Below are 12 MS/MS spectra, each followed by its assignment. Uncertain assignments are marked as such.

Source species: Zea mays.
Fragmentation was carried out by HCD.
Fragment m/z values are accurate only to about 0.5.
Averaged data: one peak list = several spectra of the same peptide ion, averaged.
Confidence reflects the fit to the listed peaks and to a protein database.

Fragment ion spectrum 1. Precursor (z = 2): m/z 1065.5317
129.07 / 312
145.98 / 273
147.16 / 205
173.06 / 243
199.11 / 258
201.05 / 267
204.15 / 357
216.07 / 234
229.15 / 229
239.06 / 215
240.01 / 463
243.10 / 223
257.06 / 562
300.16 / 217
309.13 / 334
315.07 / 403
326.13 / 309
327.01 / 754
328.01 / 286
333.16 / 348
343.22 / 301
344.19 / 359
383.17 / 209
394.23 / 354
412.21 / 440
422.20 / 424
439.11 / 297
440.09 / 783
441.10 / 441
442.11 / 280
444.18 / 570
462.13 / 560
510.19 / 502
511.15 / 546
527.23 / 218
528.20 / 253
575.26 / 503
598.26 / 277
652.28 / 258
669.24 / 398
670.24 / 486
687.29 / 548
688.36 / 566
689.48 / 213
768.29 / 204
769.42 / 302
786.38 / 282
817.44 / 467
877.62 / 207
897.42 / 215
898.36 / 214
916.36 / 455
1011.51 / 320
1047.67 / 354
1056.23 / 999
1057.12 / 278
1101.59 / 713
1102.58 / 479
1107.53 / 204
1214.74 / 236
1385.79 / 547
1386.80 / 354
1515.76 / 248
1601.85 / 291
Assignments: y(2) +GK (204.15); y(3) +E (333.16); y(4) +E (462.13); y(5) +L (575.26); y(6) +L (688.36); y(7) +E (817.44); y(8) +V (916.36); y(10) +GQ[Deamidated] (1102.58); y(14) (1515.76); b(2) +QQ (257.06); b(3) +S (344.19); b(5) +LA (528.20); y(1)-H2O (129.07); b(2)-H2O (239.06); b(2)-NH3 (240.01); b(3)-H2O (326.13); b(3)-NH3 (327.01); b(4)-H2O (439.11); b(5)-H2O (510.19); b(5)-NH3 (511.15); b(6)-NH3 (598.26); b(9)-H2O (897.42); a(2) (229.15); prec-H2O 2+ (1056.23); y(6) isotope (689.48)
Interpretation: QQSLASEGNIGQ[Deamidated]VELLEEGK
Conf.: low
Could also be: QQSLASEGN[Deamidated]IGQVELLEEGK (low)

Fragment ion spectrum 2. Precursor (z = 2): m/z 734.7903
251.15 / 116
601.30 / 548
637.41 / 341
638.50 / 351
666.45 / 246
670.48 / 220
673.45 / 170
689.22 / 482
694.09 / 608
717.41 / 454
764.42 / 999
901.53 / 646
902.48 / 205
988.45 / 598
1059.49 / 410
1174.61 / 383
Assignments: y(4) (601.30); y(5) +Y (764.42); y(6) +H (901.53); y(7) +S (988.45); y(8) +A (1059.49); y(9) +D (1174.61); y(6) isotope (902.48)
Interpretation: M[Oxidation]FDASHYEHC[Carbamidomethyl]R
Conf.: high
Formula: C61H85N19O20S2; Monoisotopic mass: 1467.5660 Da; Intensity explained: 56%

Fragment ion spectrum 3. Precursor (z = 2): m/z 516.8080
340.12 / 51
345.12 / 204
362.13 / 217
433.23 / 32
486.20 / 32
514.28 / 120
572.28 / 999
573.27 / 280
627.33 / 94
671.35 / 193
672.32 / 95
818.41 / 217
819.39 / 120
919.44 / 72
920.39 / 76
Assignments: y(5) (572.28); y(7) +FV (818.41); y(8) +T (919.44); a(4) (433.23); y(3)-NH3 or b(3)-NH3 (345.12); y(3) or b(3) (362.13); y(6) or b(6) (671.35); y(5) isotope (573.27); y(7) isotope (819.39)
Interpretation: LTFVPIQSK
Conf.: high
Formula: C49H81N11O13; Monoisotopic mass: 1031.6015 Da; Intensity explained: 83%

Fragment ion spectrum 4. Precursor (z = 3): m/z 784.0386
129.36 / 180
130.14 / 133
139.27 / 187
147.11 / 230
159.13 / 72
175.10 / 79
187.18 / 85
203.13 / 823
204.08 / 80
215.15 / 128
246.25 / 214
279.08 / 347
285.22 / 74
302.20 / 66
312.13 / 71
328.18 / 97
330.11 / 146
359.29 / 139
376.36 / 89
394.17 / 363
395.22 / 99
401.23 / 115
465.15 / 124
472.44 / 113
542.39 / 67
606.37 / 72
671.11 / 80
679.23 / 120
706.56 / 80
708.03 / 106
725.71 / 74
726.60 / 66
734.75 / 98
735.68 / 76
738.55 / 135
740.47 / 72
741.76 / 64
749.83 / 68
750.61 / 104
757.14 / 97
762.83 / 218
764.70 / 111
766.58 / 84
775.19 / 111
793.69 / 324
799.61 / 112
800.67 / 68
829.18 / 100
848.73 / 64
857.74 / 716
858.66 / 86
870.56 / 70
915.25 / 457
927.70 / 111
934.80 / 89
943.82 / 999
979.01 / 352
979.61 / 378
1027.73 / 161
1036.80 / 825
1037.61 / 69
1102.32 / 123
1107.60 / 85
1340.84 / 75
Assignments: y(1) +K (147.11); y(2) +V (246.25); y(3) +L (359.29); y(4) +L (472.44); y(8) (927.70); y(9) 2+ +R (542.39); y(10) 2+ +Q (606.37); y(11) +E (1340.84); y(11) 2+ (671.11); y(12) 2+ +A (706.56); y(13) 2+ +S (749.83); y(14) 2+ +S (793.69); y(15) 2+ +A (829.18); y(16) 2+ +G (857.74); y(17) 2+ +N[Deamidated] (915.25); y(18) 2+ +G (943.82); y(19) 2+ +A (979.01); y(20) 2+ +D (1036.80); y(21) 3+ +M[Oxidation] (740.47); b(2) +MM[Oxidation] (279.08); b(3) +D (394.17); b(4) +A (465.15); b(21) 2+ (1102.32); y(20)-H2O 2+ (1027.73); b(3) isotope (395.22)
Interpretation: MM[Oxidation]DAGN[Deamidated]GASSAEQRPQTELLVK
Conf.: medium
Could also be: M[Oxidation]MDAGN[Deamidated]GASSAEQRPQTELLVK (very low)

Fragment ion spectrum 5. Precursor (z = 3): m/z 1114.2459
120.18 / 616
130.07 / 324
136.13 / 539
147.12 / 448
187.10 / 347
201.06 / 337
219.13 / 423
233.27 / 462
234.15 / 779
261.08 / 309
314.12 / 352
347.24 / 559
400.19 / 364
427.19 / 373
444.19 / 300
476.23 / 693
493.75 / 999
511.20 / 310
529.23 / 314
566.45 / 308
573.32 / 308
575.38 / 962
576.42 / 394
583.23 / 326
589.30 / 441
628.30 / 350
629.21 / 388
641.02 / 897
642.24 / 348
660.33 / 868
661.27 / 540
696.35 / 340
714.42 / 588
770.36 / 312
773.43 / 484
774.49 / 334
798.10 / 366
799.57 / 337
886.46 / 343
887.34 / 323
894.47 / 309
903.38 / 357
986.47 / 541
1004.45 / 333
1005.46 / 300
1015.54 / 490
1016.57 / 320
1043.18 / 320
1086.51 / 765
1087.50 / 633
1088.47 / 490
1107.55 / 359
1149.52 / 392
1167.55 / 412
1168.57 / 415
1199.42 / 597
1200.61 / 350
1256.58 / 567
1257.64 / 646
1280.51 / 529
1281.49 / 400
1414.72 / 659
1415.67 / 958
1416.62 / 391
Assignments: y(1) +K (147.12); y(2) +S (234.15); y(3) +I (347.24); y(4) +E (476.23); y(5) +L (589.30); y(6) +A (660.33); y(7) +I (773.43); y(8) +L (886.46); y(9) +E (1015.54); y(10) +A (1086.51); y(12) +GI (1256.58); y(14) +GT (1414.72); b(6) (575.38); b(21) 2+ (1043.18); a(2) (219.13); b(11) or y(23) 2+ (1168.57); immonium F (120.18); immonium Y (136.13); b(6) isotope (576.42); y(9) isotope (1016.57); y(10) isotope (1087.50)
Interpretation: M[Oxidation]VGGTLAEQ[Deamidated]TYLFLGAGEAGTGIAELIALEISK
Conf.: high
Formula: C149H242N34O50S; Monoisotopic mass: 3339.7160 Da; Intensity explained: 39%; Organism: Zea mays

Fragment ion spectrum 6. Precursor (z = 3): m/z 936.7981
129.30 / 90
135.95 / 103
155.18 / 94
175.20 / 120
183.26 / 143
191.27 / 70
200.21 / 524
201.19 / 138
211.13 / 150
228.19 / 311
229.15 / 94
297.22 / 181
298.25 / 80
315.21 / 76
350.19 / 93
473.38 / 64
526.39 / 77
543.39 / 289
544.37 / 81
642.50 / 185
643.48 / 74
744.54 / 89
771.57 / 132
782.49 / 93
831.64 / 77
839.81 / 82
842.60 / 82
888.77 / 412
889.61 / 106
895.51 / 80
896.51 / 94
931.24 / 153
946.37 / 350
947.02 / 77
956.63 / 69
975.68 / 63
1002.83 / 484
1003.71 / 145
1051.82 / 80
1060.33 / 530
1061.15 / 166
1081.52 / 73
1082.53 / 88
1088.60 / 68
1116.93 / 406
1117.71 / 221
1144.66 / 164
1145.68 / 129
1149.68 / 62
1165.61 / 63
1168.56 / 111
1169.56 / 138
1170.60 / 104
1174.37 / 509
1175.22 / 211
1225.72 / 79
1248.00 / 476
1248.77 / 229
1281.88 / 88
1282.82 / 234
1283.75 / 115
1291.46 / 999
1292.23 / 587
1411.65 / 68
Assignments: y(1) +R (175.20); y(5) (543.39); y(6) +V (642.50); y(7) +E (771.57); y(8) +A (842.60); y(9) +N (956.63); y(11) +TS (1144.66); y(16) 2+ (888.77); y(17) 2+ +D (946.37); y(18) 2+ +I (1002.83); y(19) 2+ +D (1060.33); y(20) 2+ +L (1116.93); y(21) 2+ +D (1174.37); y(22) 2+ +F (1248.00); y(23) 2+ +S (1291.46); b(2) +NL (228.19); b(3) +S (315.21); b(22) 2+ (1225.72); y(5)-NH3 (526.39); b(2)-NH3 (211.13); b(3)-H2O (297.22); a(2) (200.21); prec-H2O 3+ (931.24); y(5) isotope (544.37); y(6) isotope (643.48); y(11) isotope (1145.68)
Interpretation: NLSFDLDIDVNRFDTSNAEVPSALR
Conf.: high
Formula: C121H190N34O43; Monoisotopic mass: 2807.3726 Da; Intensity explained: 61%

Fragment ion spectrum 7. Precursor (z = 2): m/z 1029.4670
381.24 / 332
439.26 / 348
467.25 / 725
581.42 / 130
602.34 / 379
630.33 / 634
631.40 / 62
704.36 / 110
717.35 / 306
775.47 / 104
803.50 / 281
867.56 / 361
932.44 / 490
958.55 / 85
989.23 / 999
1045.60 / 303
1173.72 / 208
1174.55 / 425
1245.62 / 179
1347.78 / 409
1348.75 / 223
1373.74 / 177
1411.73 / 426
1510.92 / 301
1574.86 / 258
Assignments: y(3) +SM[Oxidation]K (381.24); y(5) +SL (581.42); y(8) +AQS (867.56); y(13) (1411.73); y(14) +Y (1574.86); b(4)-NH3 (467.25); b(5)-NH3 (630.33); b(6)-NH3 (717.35); b(7)-H2O (803.50); b(10)-H2O (1173.72); b(10)-NH3 (1174.55); b(11)-NH3 (1245.62); b(12)-NH3 (1373.74); b(5)-NH3 isotope (631.40)
Interpretation: QSMHYSSLQEAQSSLSM[Oxidation]K
Conf.: fairly high
Formula: C84H136N24O32S2; Monoisotopic mass: 2056.9194 Da; Intensity explained: 55%

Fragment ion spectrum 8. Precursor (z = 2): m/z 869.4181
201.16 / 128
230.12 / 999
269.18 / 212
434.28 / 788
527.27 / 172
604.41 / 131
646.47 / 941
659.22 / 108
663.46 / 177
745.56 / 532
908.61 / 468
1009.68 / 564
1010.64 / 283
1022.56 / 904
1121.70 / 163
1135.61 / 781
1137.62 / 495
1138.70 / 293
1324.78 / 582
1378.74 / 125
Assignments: y(4) (434.28); y(6) +IV (646.47); y(7) +V (745.56); y(8) +Y (908.61); y(9) +T (1009.68); y(10) +Q (1137.62); b(2) +ND (230.12); b(3)-H2O (269.18); y(9) isotope (1010.64); y(10) isotope (1138.70)
Interpretation: NDGQGEQTYVIVEASK
Conf.: fairly high
Formula: C73H116N20O29; Monoisotopic mass: 1736.8217 Da; Intensity explained: 63%

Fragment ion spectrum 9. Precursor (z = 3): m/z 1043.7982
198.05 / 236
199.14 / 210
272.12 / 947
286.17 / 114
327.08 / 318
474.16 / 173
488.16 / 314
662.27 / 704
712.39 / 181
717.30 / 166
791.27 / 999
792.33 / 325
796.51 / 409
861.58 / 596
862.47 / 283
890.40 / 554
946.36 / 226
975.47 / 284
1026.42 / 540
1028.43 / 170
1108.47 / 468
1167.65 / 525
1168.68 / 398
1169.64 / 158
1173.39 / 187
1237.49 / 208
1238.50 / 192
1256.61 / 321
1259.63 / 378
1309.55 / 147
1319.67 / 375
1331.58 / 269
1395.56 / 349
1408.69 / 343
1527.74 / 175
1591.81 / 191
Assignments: y(2) +PR (272.12); y(4) +SE (488.16); y(6) +SS (662.27); y(7) +E (791.27); y(8) +V (890.40); y(10) +AM[Oxidation] (1108.47); y(11) +E (1237.49); y(13) +SA (1395.56); y(15) +PV (1591.81); y(15) 2+ (796.51); y(18) 2+ +QET (975.47); y(20) 3+ +GK (712.39); y(25) 2+ (1319.67); b(2)-H2O (198.05); b(3)-H2O (327.08); b(4)-H2O (474.16); y(7) isotope (792.33); y(11) isotope (1238.50)
Interpretation: NTEFSEADTGKQETPVSAEAM[Oxidation]VESSSEPR
Conf.: fairly high
Formula: C127H201N35O55S; Monoisotopic mass: 3128.3728 Da; Intensity explained: 58%

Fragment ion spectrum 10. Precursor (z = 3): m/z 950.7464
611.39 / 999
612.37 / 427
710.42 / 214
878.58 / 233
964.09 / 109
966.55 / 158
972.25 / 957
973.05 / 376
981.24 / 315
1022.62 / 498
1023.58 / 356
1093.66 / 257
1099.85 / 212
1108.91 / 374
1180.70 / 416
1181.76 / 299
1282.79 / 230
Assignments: y(5) (611.39); y(8) +APV (878.58); y(10) +GS (1022.62); y(11) +A (1093.66); y(12) +S (1180.70); b(9) (966.55); y(21)-H3PO4 2+ (981.24); y(5) isotope (612.37); y(10) isotope (1023.58); y(12) isotope (1181.76)
Interpretation: LEEM[Oxidation]SDASSS[Phospho]QGGGHTSAGSAPVPELPR
Conf.: very low
Could also be: LEEM[Oxidation]SDASS[Phospho]SQGGGHTSAGSAPVPELPR (very low); LEEM[Oxidation]SDAS[Phospho]SSQGGGHTSAGSAPVPELPR (very low); LEEM[Oxidation]S[Phospho]DASSSQGGGHTSAGSAPVPELPR (very low)

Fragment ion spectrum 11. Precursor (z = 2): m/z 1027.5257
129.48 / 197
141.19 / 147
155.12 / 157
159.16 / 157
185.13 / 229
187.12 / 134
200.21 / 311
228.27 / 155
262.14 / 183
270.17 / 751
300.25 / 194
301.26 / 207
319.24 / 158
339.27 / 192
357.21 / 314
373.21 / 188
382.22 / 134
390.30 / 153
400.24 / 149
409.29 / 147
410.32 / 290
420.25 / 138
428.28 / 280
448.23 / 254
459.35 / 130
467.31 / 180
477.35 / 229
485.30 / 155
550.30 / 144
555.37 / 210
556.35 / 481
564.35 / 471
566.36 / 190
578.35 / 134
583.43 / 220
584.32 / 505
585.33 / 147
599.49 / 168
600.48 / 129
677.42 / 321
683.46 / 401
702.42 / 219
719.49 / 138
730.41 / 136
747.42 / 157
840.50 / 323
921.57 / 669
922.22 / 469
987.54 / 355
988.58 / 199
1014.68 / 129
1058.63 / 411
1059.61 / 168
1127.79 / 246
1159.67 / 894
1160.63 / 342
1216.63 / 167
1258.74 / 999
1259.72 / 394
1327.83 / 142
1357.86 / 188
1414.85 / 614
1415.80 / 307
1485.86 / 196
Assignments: y(2) +DK (262.14); y(3) +G (319.24); y(4) +A (390.30); y(5) +S (477.35); y(6) +S (564.35); y(7) +L (677.42); y(8) +Y (840.50); y(9) +F (987.54); y(10) +A (1058.63); y(11) +T (1159.67); y(12) +V (1258.74); y(13) +V (1357.86); y(14) +G (1414.85); y(15) +A (1485.86); y(19) 2+ (921.57); y(3)-H2O (301.26); y(4)-NH3 (373.21); y(5)-H2O (459.35); a(2) (185.13); a(4) (339.27); y(9) isotope (988.58); y(10) isotope (1059.61); y(11) isotope (1160.63); y(12) isotope (1259.72); y(14) isotope (1415.80)
Interpretation: LVPGDSAGVVTAFYLSSAGDK
Conf.: high
Formula: C92H144N22O31; Monoisotopic mass: 2053.0368 Da; Intensity explained: 49%

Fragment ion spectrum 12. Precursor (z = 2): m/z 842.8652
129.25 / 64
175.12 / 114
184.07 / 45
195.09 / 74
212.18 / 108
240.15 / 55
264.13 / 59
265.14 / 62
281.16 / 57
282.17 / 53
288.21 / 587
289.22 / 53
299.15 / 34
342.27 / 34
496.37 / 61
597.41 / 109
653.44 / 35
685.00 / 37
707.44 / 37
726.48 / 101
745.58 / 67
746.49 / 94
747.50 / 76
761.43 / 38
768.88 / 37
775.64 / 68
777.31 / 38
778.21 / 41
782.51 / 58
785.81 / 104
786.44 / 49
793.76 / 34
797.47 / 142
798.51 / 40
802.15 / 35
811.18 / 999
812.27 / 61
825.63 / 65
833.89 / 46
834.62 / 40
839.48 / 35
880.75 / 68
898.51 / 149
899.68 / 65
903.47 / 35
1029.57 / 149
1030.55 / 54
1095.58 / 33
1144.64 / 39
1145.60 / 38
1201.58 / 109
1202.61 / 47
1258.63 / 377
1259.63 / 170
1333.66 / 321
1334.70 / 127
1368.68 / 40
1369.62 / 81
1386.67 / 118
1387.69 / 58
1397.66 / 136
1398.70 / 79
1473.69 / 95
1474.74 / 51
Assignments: y(1) +R (175.12); y(4) +GTY (496.37); y(5) +T (597.41); y(6) +E (726.48); y(7) +A (797.47); y(8) +T (898.51); y(9) +M (1029.57); y(10) +D (1144.64); y(11) +G (1201.58); y(12) +G (1258.63); y(13) +Q (1386.67); y(14) +S (1473.69); y(15) 2+ +P (785.81); b(2) +NP (212.18); b(3) +S (299.15); y(13)-H2O (1368.68); y(13)-NH3 (1369.62); b(2)-NH3 (195.09); b(3)-H2O (281.16); prec-H2O 2+ (833.89); y(7) isotope (798.51); y(8) isotope (899.68); y(9) isotope (1030.55); y(11) isotope (1202.61); y(12) isotope (1259.63); y(13) isotope (1387.69); y(14) isotope (1474.74)
Interpretation: NPSQGGDMTAETGTYR
Conf.: high
Formula: C67H105N21O28S; Monoisotopic mass: 1683.7159 Da; Intensity explained: 41%